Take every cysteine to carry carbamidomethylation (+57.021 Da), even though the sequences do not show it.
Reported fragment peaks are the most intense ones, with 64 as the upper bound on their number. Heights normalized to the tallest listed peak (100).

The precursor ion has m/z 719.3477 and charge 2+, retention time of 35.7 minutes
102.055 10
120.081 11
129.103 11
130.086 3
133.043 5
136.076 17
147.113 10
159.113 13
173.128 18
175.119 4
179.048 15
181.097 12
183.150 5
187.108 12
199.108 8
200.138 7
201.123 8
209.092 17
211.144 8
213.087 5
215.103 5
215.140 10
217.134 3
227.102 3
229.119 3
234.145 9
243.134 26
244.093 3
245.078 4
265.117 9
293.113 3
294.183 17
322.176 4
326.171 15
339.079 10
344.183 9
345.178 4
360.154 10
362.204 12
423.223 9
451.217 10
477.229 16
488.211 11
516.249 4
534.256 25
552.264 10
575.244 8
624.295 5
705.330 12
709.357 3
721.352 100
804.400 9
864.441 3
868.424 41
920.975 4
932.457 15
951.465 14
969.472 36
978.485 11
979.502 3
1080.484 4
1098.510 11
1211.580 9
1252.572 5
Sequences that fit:
1. EPLETFPFDQSK | 0.99
Mods: none; Calculated monoisotopic mass: 1436.6824 Da; Error: -1.1 ppm; Intensity explained: 61%; Bonds covered: 10 of 11; Protein: Sulfide:quinone oxidoreductase, mitochondrial (SQOR, Q9Y6N5); Protein's organism: Homo sapiens; Neutral mass: 1436.681 Da; Order not fixed by the main ion series: E1-P2
Annotated peaks:
| m/z | ion |
|---|---|
| 102.055 | a1 |
| 120.081 | Imm-F |
| 129.103 | y1-H2O |
| 130.086 | y1-NH3 |
| 147.113 | y1 |
| 183.150 | int PL-CO |
| 199.108 | a2 |
| 209.092 | b2-H2O |
| 211.144 | int PL |
| 215.140 | int LE-CO |
| 227.102 | b2 |
| 234.145 | y2 |
| 243.134 | int LE |
| 244.093 | int DQ |
| 322.176 | b3-H2O |
| 326.171 | int LET-H2O |
| 344.183 | int LET |
| 345.178 | y3-NH3 |
| 360.154 | int PFD |
| 362.204 | y3 |
| 451.217 | b4-H2O |
| 477.229 | y4 |
| 488.211 | int PFDQ |
| 552.264 | b5-H2O |
| 575.244 | int PFDQS |
| 624.295 | y5 |
| 721.352 | y6 |
| 868.424 | y7 |
| 951.465 | y8-H2O |
| 969.472 | y8 |
| 1098.510 | y9 |

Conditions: The sample derives from Homo sapiens. Conditions of this sample: run type: fraction series; strain: Hep3B; material: cells; health: hepatocellular carcinoma; method: Q Exactive, data-dependent LC-MS/MS; fraction: fraction 1. The fragments were produced by HCD.